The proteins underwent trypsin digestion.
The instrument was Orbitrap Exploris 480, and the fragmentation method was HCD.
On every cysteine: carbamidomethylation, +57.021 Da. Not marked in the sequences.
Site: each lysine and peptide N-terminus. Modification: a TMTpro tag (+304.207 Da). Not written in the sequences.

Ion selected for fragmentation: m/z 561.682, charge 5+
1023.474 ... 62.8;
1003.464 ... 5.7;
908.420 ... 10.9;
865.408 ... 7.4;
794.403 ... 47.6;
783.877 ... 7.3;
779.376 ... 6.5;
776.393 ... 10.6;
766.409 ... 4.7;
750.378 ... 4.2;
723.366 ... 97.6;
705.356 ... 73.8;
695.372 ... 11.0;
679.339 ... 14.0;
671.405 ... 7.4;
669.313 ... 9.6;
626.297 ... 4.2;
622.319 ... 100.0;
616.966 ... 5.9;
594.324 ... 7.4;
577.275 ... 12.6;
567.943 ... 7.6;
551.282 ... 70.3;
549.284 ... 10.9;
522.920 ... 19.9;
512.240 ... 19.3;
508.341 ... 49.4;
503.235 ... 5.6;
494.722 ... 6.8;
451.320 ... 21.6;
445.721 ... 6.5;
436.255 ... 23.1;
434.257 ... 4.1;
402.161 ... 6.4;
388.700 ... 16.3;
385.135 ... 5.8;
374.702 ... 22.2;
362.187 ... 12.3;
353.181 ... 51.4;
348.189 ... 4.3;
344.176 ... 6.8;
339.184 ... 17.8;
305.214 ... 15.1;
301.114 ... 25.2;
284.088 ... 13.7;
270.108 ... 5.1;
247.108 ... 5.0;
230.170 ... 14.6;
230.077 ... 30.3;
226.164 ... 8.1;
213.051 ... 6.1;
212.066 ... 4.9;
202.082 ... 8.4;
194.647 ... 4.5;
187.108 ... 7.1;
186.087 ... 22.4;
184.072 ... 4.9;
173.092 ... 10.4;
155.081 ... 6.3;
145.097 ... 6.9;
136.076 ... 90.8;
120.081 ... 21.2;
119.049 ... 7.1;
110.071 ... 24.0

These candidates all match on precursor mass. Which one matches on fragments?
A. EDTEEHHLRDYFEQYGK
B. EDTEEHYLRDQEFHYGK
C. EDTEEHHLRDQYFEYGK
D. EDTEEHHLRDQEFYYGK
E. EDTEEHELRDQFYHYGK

Answer: A
Count of matched b and y ions: 15 for A, 8 for B, 10 for C, 10 for D and 8 for E.

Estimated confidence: 0.99
Assigned peaks:
H immonium	110.071
F immonium	120.081
Y immonium	136.076
y1 2+	226.164
whole tag	305.214
b1	434.257
y1	451.320
y2	508.341
b10 3+	522.920
b2	549.284
b11 3+	577.275
b12 3+	626.297
b13 3+	669.313
y3	671.405
b4	779.376
b10 2+	783.877
b11 2+	865.408
b5	908.420
b13 2+	1003.464